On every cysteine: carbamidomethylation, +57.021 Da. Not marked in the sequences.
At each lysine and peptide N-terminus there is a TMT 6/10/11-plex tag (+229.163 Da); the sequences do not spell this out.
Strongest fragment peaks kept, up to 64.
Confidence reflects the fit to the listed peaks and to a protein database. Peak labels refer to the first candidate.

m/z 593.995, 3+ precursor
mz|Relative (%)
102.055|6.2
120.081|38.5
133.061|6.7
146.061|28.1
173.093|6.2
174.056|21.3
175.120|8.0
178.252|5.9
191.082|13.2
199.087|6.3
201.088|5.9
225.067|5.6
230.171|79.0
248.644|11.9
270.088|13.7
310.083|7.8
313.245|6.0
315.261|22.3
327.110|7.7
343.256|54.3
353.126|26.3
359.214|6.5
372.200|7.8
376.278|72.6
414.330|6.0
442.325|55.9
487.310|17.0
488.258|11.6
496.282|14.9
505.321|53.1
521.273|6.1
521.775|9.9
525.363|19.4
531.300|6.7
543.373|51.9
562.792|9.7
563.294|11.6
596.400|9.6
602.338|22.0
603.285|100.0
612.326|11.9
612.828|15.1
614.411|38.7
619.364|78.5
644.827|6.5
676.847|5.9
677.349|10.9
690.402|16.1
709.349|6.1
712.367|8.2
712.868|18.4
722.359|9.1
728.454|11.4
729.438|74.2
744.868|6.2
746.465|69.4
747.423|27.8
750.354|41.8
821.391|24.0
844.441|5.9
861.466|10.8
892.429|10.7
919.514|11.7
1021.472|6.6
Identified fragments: tag ion = 230.171, y3 = 619.364, b5 = 729.438, y1 = 376.278, b2 = 442.325, b1 = 343.256, y2 = 505.321, b3 = 543.373, b4 = 614.411, y5 = 747.423, a1 = 315.261, y3-NH3 = 602.338, b3-H2O = 525.363, y2-H2O = 487.310, y4 = 690.402, b6 = 919.514, y6 = 861.466, b4-H2O = 596.400, internal-TA = 173.093, E immonium = 102.055, a2 = 414.330, y6-NH3 = 844.441
Putative IDs: {"IVTADW[Trp->Kynurenin]NGANEK": "fairly high, 90%"}
Mods: oxidation to kynurenine on W6
Molecular formula: C72[13C]8H128N18[15N]2O25
Matched intensity: 53%
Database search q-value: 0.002
Protein match: Major membrane immunogen, membrane-anchored lipoprotein (Dhaf_1503, B8FP30)
Protein's organism: Desulfitobacterium hafniense
Observed mass: 1778.963 Da

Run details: Species: Desulfitobacterium hafniense DCB-2. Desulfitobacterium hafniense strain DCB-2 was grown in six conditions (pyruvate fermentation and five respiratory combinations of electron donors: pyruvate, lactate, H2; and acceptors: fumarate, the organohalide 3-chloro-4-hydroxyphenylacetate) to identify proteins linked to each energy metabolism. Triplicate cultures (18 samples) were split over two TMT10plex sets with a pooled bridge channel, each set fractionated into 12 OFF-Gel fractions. The peptides result from digestion with trypsin. The peptide ions were fragmented by HCD; the mass spectrometer was Orbitrap Fusion Lumos.